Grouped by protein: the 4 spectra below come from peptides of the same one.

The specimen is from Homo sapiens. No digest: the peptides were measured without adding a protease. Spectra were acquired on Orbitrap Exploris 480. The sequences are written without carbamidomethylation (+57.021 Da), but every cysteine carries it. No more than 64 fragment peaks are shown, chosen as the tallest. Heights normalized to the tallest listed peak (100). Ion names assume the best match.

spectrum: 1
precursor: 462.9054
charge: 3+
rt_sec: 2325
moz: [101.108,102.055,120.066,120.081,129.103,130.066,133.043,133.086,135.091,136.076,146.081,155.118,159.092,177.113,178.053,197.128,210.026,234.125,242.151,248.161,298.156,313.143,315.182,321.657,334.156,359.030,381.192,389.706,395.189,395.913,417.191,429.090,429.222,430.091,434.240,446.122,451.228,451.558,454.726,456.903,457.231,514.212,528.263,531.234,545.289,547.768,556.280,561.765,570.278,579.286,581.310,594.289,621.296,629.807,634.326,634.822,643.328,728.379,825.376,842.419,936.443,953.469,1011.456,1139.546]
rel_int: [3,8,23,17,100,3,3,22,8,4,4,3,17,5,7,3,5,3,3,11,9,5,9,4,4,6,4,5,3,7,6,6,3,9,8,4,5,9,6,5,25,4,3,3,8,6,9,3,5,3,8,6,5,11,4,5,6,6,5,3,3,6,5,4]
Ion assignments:
| m/z | ion |
|---|---|
| 120.066 | y1 |
| 248.161 | y2 |
| 434.240 | y3 |
| 581.310 | y4 |
| 728.379 | y5 |
| 842.419 | y6 |
| 594.289 | y9(2+) |
| 629.807 | y10(2+) |
| 417.191 | b4 |
| 545.289 | b5 |
| 953.469 | b8 |
| 1139.546 | b9 |
| 570.278 | b9(2+) |
| 634.326 | b10(2+) |
| 102.055 | y1-H2O |
| 621.296 | y10-NH3(2+) |
| 120.081 | b3-H2O(2+) |
| 528.263 | b5-NH3 |
| 321.657 | b6-NH3(2+) |
| 395.189 | b7-NH3(2+) |
| 936.443 | b8-NH3 |
| 561.765 | b9-NH3(2+) |
| 101.108 | a1 |
| 456.903 | precursor-H2O(3+) |
| 457.231 | precursor-NH3(3+) |
| 315.182 | WK internal |
| 334.156 | FW internal |
| 133.043 | immonium C(cam) |
| 159.092 | immonium W |
| 634.822 | b10(2+) 13C |
Top candidate: KAGCKNFFWKT - 0.99

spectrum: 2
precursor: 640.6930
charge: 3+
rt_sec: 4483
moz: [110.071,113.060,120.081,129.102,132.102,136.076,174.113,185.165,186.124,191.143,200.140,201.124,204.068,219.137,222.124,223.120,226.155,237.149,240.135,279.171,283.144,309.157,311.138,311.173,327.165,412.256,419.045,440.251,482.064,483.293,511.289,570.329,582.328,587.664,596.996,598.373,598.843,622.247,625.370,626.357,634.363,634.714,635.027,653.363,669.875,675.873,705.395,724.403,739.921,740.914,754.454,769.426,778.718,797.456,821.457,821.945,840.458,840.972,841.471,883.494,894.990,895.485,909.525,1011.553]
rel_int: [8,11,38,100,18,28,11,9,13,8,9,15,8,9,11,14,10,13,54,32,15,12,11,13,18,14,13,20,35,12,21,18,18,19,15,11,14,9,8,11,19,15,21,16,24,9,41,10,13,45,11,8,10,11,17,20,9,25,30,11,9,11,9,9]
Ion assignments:
| m/z | ion |
|---|---|
| 132.102 | y1 |
| 279.171 | y2 |
| 570.329 | y4 |
| 754.454 | y6 |
| 883.494 | y7 |
| 1011.553 | y8 |
| 598.843 | y10(2+) |
| 634.363 | y11(2+) |
| 669.875 | y12(2+) |
| 705.395 | y13(2+) |
| 740.914 | y14(2+) |
| 797.456 | y15(2+) |
| 840.972 | y16(2+) |
| 240.135 | b2 |
| 327.165 | b3 |
| 440.251 | b4 |
| 511.289 | b5 |
| 582.328 | b6 |
| 653.363 | b7 |
| 724.403 | b8 |
| 909.525 | b10 |
| 675.873 | b14(2+) |
| 739.921 | b15(2+) |
| 821.457 | b16(2+) |
| 894.990 | b17(2+) |
| 222.124 | b2-H2O |
| 309.157 | b3-H2O |
| 412.256 | a4 |
| 483.293 | a5 |
| 625.370 | a7 |
| 186.124 | GK internal |
| 200.140 | AK internal |
| 201.124 | SL internal |
| 283.144 | YF-CO internal |
| 311.138 | YF internal |
| 120.081 | immonium F |
| 136.076 | immonium Y |
| 841.471 | y16(2+) 13C |
| 895.485 | b17(2+) 13C |
Top candidate: [Gln->pyro-Glu]-QKSLAAAAGKQELAKYFL - 0.99

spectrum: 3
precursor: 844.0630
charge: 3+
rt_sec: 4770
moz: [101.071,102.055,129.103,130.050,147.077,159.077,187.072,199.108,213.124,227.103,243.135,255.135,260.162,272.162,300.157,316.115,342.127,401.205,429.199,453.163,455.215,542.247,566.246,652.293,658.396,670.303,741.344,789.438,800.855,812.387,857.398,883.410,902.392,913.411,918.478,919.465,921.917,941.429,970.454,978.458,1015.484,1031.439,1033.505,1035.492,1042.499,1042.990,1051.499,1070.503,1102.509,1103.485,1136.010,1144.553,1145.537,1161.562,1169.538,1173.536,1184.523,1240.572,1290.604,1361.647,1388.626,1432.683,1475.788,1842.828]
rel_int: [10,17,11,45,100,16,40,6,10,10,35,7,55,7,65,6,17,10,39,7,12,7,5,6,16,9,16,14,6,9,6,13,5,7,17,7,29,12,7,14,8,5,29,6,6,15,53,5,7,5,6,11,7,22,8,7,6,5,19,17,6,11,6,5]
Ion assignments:
| m/z | ion |
|---|---|
| 147.077 | y1 |
| 260.162 | y2 |
| 658.396 | y5 |
| 789.438 | y6 |
| 918.478 | y7 |
| 1033.505 | y8 |
| 1161.562 | y9 |
| 1290.604 | y10 |
| 1361.647 | y11 |
| 1432.683 | y12 |
| 1051.499 | y18(2+) |
| 187.072 | b2 |
| 300.157 | b3 |
| 429.199 | b4 |
| 883.410 | b8 |
| 1169.538 | b11 |
| 1240.572 | b12 |
| 1136.010 | b20(2+) |
| 130.050 | y1-NH3 |
| 243.135 | y2-NH3 |
| 1015.484 | y8-H2O |
| 1042.499 | y18-H2O(2+) |
| 1042.990 | y18-NH3(2+) |
| 159.077 | a2 |
| 272.162 | a3 |
| 401.205 | a4 |
| 199.108 | EP-CO internal |
| 227.103 | EP internal |
| 455.215 | PEDL internal |
| 542.247 | PEDLS internal |
| 670.303 | PEDLSQ internal |
| 101.071 | immonium Q |
| 102.055 | immonium E |
Top candidate: DALEPEDLSQAAEQDEMRLELQ - 0.99

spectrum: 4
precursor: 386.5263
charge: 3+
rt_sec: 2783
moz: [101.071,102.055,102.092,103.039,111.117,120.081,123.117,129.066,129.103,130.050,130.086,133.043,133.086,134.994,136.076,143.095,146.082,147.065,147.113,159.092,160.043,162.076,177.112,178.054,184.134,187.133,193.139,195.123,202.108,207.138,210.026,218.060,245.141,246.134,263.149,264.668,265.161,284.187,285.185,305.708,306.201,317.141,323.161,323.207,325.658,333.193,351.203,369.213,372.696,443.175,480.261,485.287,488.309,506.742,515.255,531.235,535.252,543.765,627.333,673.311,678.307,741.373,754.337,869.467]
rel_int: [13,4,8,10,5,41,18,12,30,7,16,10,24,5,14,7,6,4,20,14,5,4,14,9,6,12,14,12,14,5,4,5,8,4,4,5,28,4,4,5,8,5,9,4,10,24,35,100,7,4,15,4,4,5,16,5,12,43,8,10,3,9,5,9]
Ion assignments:
| m/z | ion |
|---|---|
| 147.113 | y1 |
| 333.193 | y2 |
| 480.261 | y3 |
| 627.333 | y4 |
| 741.373 | y5 |
| 869.467 | y6 |
| 515.255 | y7(2+) |
| 543.765 | y8(2+) |
| 129.066 | b2 |
| 531.235 | b5 |
| 678.307 | b6 |
| 129.103 | y1-H2O |
| 130.086 | y1-NH3 |
| 506.742 | y7-NH3(2+) |
| 535.252 | y8-NH3(2+) |
| 101.071 | a2 |
| 120.081 | immonium F |
| 133.043 | immonium C(cam) |
| 159.092 | immonium W |
Top candidate: AGCKNFFWK - 0.99

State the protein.
Somatostatin (SST, P61278).

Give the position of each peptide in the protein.
QKSLAAAAGKQELAKYFL (36-53), DALEPEDLSQAAEQDEMRLELQ (66-87), KAGCKNFFWKT (102-112), AGCKNFFWK (103-111).

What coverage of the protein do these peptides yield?
44% coverage, from 51 of 116 residues.